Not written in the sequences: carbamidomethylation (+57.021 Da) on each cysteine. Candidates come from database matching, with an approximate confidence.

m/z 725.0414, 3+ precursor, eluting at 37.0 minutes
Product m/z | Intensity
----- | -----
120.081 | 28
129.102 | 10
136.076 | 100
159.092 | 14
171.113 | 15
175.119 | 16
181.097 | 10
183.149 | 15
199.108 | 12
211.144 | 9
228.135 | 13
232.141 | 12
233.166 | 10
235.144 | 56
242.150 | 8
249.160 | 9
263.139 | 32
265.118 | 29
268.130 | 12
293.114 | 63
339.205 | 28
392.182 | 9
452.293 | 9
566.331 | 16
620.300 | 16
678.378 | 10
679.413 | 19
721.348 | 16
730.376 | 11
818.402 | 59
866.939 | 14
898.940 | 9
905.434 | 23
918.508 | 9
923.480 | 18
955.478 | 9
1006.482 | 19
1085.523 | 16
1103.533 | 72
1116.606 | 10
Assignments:
- 136.076: Y immonium
- 1103.533: y11
- 293.114: b2
- 818.402: y8
- 265.118: a2
- 339.205: int PIQ
- 905.434: y9
- 1006.482: y10
- 679.413: int PIQLNL
- 721.348: y7
- 620.300: y6
- 566.331: int PIQLN
- 1085.523: y11-H2O
- 175.119: y1
- 183.149: int PI-CO
- 171.113: int PT-CO
- 228.135: int LN
- 232.141: y2
- 199.108: int PT
- 730.376: b6
- 181.097: y3++
- 392.182: b3
- 211.144: int PI
- 242.150: int IQ
Proposed sequence: YEVPIQLNLPTSPTSTAEGR, 0.99
Mods: none
Monoisotopic mass: 2172.1063 Da
Error: -1.8 ppm
Backbone bonds with an ion: 12 of 19
Protein: alpha-glucosidase (SI, A0A8V0X7U5)
Location: 1022-1041
Protein's organism: Gallus gallus
Neutral mass: 2172.102 Da

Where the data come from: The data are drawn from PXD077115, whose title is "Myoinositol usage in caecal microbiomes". Species sampled: Gallus gallus. Experimental condition: material: enrichment culture cell pellet from caecal digesta; treatment: 13C-labelled myo-inositol, 1 mM; dose: 1 mM; time: 8 hour incubation; medium: anaerobic minimal medium, 39 °C. For digestion, trypsin was used. Acquired on Q Exactive HF with HCD.